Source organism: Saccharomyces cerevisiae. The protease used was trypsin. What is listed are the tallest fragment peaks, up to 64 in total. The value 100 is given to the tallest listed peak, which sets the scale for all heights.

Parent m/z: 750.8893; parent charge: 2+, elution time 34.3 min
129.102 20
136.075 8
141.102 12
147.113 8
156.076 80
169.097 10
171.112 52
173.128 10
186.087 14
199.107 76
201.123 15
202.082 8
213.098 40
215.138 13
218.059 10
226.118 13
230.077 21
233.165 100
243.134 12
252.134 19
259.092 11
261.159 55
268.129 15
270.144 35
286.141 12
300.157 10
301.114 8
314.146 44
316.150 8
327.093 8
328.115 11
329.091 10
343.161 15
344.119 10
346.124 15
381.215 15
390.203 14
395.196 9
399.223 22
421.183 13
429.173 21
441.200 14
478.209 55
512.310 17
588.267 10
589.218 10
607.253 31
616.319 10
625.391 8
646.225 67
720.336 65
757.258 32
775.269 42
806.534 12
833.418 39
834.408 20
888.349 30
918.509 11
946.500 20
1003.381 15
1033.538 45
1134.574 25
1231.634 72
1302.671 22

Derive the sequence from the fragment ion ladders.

The precursor ion at m/z 750.8893 carries charge 2+, so its neutral mass is 1499.764 Da.

From a start of water plus a proton (19.018), the y ions read from the C-terminal end:
y1 147.113: +128.095 = K
y2 261.159: +114.046 = N
y3 421.183: +160.024 = C(+57.02)
y4 478.209: +57.026 = G
y5 607.253: +129.044 = E
y6 720.336: +113.083 = L/I
y7 833.418: +113.082 = L/I
y8 946.500: +113.082 = L/I
y9 1033.538: +87.038 = S
y10 1134.574: +101.036 = T
y11 1231.634: +97.060 = P
y12 1302.671: +71.037 = A
From the end of the y ladder to the whole peptide (MH+): 198.10 = a gap that may be P + T (this step gives no order)

b series, N-terminal residue first, counted from a proton (1.007):
b2 199.107: +198.100 = a gap that may be P + T (this step gives no order)
b3 270.144: +71.037 = A

Result: {198.100}APTSLLLEGC(+57.02)NK, incomplete where a mass is shown. Leu and Ile weigh the same, so both are written L.

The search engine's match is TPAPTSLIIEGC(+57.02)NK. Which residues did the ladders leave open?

198.100 Da is TP, whose residues add up to 198.100.
Calculated mass 1499.765 Da; observed 1499.764 Da.

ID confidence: 99%
Ions assigned:
m/z 129.102: y1-H2O
m/z 141.102: PA-CO internal
m/z 147.113: y1
m/z 169.097: PA internal
m/z 171.112: a2
m/z 173.128: SL-CO internal
m/z 199.107: b2
m/z 201.123: SL internal
m/z 215.138: IE-CO internal
m/z 218.059: GC(+57.02) internal
m/z 243.134: IE internal
m/z 252.134: b3-H2O
m/z 261.159: y2
m/z 268.129: PTS-H2O internal
m/z 270.144: b3
m/z 286.141: PTS internal
m/z 300.157: IEG internal
m/z 399.223: PTSL internal
m/z 421.183: y3
m/z 478.209: y4
m/z 512.310: PTSLI internal
m/z 607.253: y5
m/z 616.319: y11²⁺
m/z 625.391: PTSLII internal
m/z 720.336: y6
m/z 833.418: y7
m/z 946.500: y8
m/z 1033.538: y9
m/z 1134.574: y10
m/z 1231.634: y11
m/z 1302.671: y12